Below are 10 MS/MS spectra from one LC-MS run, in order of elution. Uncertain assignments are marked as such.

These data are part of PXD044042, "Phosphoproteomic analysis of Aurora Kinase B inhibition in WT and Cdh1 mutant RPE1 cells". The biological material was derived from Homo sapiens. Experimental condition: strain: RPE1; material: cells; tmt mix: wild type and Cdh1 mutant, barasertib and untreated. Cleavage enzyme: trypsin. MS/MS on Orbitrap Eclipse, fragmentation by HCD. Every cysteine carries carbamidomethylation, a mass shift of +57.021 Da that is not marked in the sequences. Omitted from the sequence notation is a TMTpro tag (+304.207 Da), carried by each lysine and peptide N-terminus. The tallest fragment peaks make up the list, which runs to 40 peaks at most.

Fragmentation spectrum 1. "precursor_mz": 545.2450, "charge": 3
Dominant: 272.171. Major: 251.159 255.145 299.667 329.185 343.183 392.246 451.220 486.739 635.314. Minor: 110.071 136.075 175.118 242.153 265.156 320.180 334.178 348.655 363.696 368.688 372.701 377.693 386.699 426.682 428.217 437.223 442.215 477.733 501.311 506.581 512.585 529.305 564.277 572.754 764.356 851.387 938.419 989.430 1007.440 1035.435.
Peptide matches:
#1 SHS[Phospho]SSEAYEPR | secure, 99%
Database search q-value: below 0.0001 | Stretches of unproven order: Y8-E9
Assignments:
y2 272.171
y5 635.314
b3-H3PO4++ 299.667
b1 392.246
b7-H3PO4++ 486.739
b6-H3PO4++ 451.220
y2-NH3 255.145
b4-H3PO4++ 343.183
immonium H 110.071
y7 851.387
y6 764.356
y4 564.277
y1 175.118
parent-H3PO4+++ 512.585
b2++ 265.156
y9-H3PO4 1007.440
y8 938.419
b5-H3PO4++ 386.699
y10-H3PO4++ 572.754
b2 529.305
b3++ 348.655
immonium Y 136.075
b5-H2O++ 426.682
a2 501.311

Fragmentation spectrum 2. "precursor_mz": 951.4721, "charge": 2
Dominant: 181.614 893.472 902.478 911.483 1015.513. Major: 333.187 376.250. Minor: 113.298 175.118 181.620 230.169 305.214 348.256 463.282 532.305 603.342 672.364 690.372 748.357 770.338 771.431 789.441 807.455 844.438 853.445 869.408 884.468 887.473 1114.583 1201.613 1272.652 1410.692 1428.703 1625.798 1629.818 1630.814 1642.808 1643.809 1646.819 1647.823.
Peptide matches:
#1 ASS[Phospho]ASVPAVGASAEGTR | secure, 99%
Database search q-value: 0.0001 | Stretches of unproven order: P7-V9, G10-E14, G15-T16
Assignments:
parent-H3PO4++ 902.478
y11 1015.513
y3 333.187
b1 376.250
y14 1272.652
b3-H3PO4 532.305
b6-H3PO4 789.441
y1 175.118
y13 1201.613
y16-H3PO4 1428.703
y12 1114.583
whole tag 305.214
b4-H3PO4 603.342
y8 748.357
b5-H3PO4 690.372
a1 348.256
b6-H2O 869.408
b5-H2O 770.338
b2 463.282

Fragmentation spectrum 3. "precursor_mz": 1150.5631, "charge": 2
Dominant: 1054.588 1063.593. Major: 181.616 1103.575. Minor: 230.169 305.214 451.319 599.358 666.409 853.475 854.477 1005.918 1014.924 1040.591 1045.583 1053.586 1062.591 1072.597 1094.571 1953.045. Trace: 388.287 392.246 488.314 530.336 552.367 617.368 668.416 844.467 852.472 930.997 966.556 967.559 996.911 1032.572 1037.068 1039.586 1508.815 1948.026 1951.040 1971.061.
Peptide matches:
#1 SRS[Phospho]PES[Phospho]QVIGENTK | probable, 85%
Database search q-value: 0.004 | Stretches of unproven order: R2-I9, G10-E11
Assignments:
whole tag 305.214
y1 451.319
y3 666.409
y2 552.367
y5 852.472
b3-H3PO4 617.368
b2-H2O 530.336
b1 392.246

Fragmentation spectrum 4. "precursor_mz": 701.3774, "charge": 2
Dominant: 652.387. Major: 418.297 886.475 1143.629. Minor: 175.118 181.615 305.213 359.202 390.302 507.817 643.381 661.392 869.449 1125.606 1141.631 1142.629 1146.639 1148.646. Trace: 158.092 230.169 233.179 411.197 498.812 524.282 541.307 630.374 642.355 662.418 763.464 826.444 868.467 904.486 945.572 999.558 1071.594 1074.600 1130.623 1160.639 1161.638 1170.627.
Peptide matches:
#1 LPFTIS[Phospho]PSR | secure, 99%
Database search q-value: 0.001 | Stretches of unproven order: P2-F3, I5-S6, P7-S8
Assignments:
parent-H3PO4++ 652.387
y8-H3PO4 886.475
b1 418.297
y3 359.202
a1 390.302
whole tag 305.213
y1 175.118
b3 662.418
b4 763.464
b6-H3PO4 945.572
y5-H3PO4 541.307
y6-H3PO4 642.355
y1-NH3 158.092

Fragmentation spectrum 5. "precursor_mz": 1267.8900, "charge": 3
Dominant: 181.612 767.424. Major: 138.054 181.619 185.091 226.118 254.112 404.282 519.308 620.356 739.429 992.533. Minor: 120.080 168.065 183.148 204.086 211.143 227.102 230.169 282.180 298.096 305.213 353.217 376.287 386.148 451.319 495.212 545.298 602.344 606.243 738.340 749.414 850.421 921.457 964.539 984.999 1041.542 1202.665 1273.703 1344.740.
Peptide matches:
#1 VDTFPQPLAAPQCHTLLAPEM[Oxidation]EDNEM[Oxidation]SCS[Phospho]P | favoured, 65%
#2 VDTFPQPLAAPQCHTLLAPEM[Oxidation]EDNEM[Oxidation]S[Phospho]CSP | outside chance, 10%
#3 VDTFPQPLAAPQCHT[Phospho]LLAPEM[Oxidation]EDNEM[Oxidation]SCSP | outside chance, 10%
Assignments, assuming the first:
b4 767.424
b3 620.356
b2 519.308
int(PQ) 226.118
b6 992.533
a4 739.429
b1 404.282
y2-H3PO4 185.091
whole tag 305.213
int(PL-CO) 183.148
int(PLA) 282.180
b4-H2O 749.414
b3-H2O 602.344
a1 376.287
int(PE) 227.102
b9 1273.703
int(PL) 211.143
int(PQC) 386.148
b10 1344.740
b8 1202.665
a6 964.539
immonium F 120.080
int(CH) 298.096
int(PLAA) 353.217

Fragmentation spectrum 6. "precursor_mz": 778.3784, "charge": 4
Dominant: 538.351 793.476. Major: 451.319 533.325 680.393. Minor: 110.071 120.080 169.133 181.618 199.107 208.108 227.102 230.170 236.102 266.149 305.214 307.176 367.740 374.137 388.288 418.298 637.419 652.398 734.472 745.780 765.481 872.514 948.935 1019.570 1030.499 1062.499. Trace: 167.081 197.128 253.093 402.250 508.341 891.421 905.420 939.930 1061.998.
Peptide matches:
#1 LDFLPEM[Oxidation]MVDHCSLNSS[Phospho]PVSK | probable, 85%
Stretches of unproven order: P5-E6, M7-N15, S16-S17
Assignments:
y2 538.351
b4 793.476
b3 680.393
b2 533.325
y1 451.319
y3 637.419
int(PV-CO) 169.133
b5-H2O 872.514
int(PEM[Oxidation]) 374.137
immonium F 120.080
b1 418.298
int(PE) 227.102
whole tag 305.214
a4 765.481
immonium H 110.071
a3 652.398
b15++ isotope 1062.499
y4 734.472
y4++ 367.740
b6 1019.570
int(PE-CO) 199.107
y5-H3PO4++ 402.250
int(DH) 253.093
b15++ 1061.998
int(PV) 197.128

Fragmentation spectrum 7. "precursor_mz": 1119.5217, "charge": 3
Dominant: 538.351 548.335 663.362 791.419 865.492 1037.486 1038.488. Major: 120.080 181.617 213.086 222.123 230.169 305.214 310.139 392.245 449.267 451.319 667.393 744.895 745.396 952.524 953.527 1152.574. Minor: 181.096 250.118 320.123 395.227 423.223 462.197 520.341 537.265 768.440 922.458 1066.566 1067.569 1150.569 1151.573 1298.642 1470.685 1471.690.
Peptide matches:
#1 SGVDQMDLFGDMST[Phospho]PPDLNSPTESK | uncertain, 60%
#2 SGVDQMDLFGDMS[Phospho]TPPDLNSPTESK | outside chance, 35%
Assignments, assuming the first:
b7 isotope 1038.488
b7 1037.486
b4 663.362
y5 865.492
b3 548.335
y2 538.351
b5 791.419
int(PPD) 310.139
y1 451.319
y11++ isotope 745.396
y6 isotope 953.527
b2 449.267
y11++ 744.895
y6 952.524
whole tag 305.214
b1 392.245
int(PD) 213.086
y3 667.393
immonium F 120.080
b8 2nd isotope 1152.574
b8 isotope 1151.573
a3 520.341
int(FGD) 320.123
b8 1150.569
y4 768.440
y7 isotope 1067.569
b6 922.458
int(PPDLN) 537.265
y7 1066.566
int(PPDL) 423.223

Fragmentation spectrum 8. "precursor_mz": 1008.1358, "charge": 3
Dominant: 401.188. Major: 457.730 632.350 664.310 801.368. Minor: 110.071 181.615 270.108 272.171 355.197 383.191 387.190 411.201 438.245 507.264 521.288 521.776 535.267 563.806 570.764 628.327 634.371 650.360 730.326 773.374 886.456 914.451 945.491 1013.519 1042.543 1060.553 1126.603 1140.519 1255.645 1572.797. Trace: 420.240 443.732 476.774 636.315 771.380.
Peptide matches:
#1 DDEHIVLEPGDLFPPFS[Phospho]PPPS[Phospho]PR | secure, 99%
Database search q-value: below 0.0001 | Stretches of unproven order: P9-S17, P18-S21, P22-R23
Assignments:
b4++ 401.188
b3 664.310
y6-H3PO4 632.350
b5++ 457.730
b4 801.368
b6++ 507.264
y2 272.171
immonium H 110.071
int(PGD) 270.108
b2 535.267
b5 914.451
b6 1013.519
y6 730.326
y4-H3PO4 438.245
y10-H3PO4++ 570.764
a4 773.374
b8 1255.645
b7++ 563.806
b8++ 628.327
b7 1126.603
y10-H3PO4 1140.519
a5 886.456
int(PGDL) 383.191
b1 420.240
a3 636.315

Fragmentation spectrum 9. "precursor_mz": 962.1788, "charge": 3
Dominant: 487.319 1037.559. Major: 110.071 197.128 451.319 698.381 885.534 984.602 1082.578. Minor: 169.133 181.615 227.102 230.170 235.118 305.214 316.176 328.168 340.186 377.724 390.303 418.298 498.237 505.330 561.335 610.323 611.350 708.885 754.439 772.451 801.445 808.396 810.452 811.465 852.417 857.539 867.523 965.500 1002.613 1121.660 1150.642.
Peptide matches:
#1 LS[Phospho]PTSLVHPVMSTLPELSCK | favoured, 70%
#2 LSPT[Phospho]SLVHPVMSTLPELSCK | outside chance, 20%
Assignments, assuming the first:
y6 1037.559
b2-H3PO4 487.319
immonium H 110.071
b7-H3PO4 984.602
y3 698.381
b6-H3PO4 885.534
int(PV) 197.128
y1 451.319
b7 1082.578
y2 611.350
b1 418.298
int(PV-CO) 169.133
y4 811.465
whole tag 305.214
b5-H2O 852.417
b5-H3PO4 772.451
b6-H2O 965.500
b8-H3PO4 1121.660
b8-H3PO4++ 561.335
b8++ 610.323
int(HP) 235.118
int(PE) 227.102
int(PVM) 328.168
y7 1150.642
a1 390.303
int(LPE) 340.186

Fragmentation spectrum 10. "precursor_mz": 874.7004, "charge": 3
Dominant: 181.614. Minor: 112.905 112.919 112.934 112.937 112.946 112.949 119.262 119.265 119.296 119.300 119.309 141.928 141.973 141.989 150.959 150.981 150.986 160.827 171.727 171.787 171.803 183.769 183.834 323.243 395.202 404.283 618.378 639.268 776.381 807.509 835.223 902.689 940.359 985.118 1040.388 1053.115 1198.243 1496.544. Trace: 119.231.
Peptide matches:
#1 VVDY[Phospho]SQFQESDDADEDYGR | uncertain, 50%
#2 VVDYSQFQES[Phospho]DDADEDYGR | outside chance, 20%
#3 VVDYS[Phospho]QFQESDDADEDYGR | outside chance, 20%
Assignments, assuming the first:
y3 395.202
y5 639.268
b1 404.283
b3 618.378
y8 940.359